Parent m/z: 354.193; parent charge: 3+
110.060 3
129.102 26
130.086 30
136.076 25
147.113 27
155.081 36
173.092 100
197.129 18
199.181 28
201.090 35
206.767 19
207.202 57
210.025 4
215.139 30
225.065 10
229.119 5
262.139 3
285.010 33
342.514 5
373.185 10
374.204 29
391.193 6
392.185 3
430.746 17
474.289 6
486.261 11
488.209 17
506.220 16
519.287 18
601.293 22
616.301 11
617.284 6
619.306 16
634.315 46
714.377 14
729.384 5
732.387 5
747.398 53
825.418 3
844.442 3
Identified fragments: 129.102 (y1-H2O+) | 130.086 (y1-NH3+) | 147.113 (y1+) | 173.092 (a2+) | 201.090 (b2+) | 229.119 (internal LD) | 262.139 (y2+) | 373.185 (internal DRT) | 374.204 (y6++) | 430.746 (y7++) | 486.261 (y8-H2O++) | 488.209 (internal DRTD) | 519.287 (y4+) | 616.301 (y5-H2O+) | 617.284 (y5-NH3+) | 634.315 (y5+) | 729.384 (y6-H2O+) | 747.398 (y6+)
Interpretation: AELLDRTDK
Confidence: 0.99
Lower-ranked matches: none
Chemical formula: C44H77N13O17; Calculated mass: 1059.5560 Da; Share of listed intensity explained: 55%; Bonds covered: 6 of 8; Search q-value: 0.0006; Neutral mass: 1059.557 Da; Order taken from the database: A1-E2, R6-T7

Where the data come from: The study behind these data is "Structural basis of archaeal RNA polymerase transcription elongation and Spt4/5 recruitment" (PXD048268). The sample material stems from Pyrococcus furiosus. His-tag pulldown on MagneHis beads from lysed cells, acetone precipitation, SDS-PAGE with 23 gel slices, in-gel trypsin digestion, C18 nanoLC, Q Exactive HF DDA Top30; Mascot-merged results per lane. Recorded for this sample: strain: HisOnly; material: His-tag affinity eluate from cell lysate; genotype: plasmid expressing 6xHis-tag only; treatment: pulldown bait: His-tag only (control); time: 12 hours growth; medium: half-strength SME with yeast extract, peptone, pyruvate; setting: 95 °C, anaerobic. Enzymatic digestion was performed using trypsin. MS instrument: Q Exactive HF.